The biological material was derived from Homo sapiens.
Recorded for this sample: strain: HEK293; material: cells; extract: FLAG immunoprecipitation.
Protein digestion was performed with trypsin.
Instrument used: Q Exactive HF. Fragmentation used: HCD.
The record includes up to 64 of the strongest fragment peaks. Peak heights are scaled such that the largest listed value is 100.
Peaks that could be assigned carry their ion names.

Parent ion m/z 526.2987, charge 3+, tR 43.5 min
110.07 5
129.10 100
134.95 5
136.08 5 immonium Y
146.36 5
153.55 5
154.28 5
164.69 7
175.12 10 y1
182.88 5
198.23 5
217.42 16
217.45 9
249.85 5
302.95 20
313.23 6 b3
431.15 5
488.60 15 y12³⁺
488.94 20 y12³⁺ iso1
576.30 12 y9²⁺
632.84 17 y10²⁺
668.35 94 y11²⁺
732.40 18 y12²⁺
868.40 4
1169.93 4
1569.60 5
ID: IKAIQLEYSEARR
P(correct): 90%
Modified residues: none | Chemical formula: C69H117N21O21 | Precursor mass error: +0.6 ppm | Backbone bonds with an ion: 5 of 12 | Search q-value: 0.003 | Taxon: Homo sapiens | Neutral mass: 1575.874 Da | Residues the ladder does not order: Q5-R12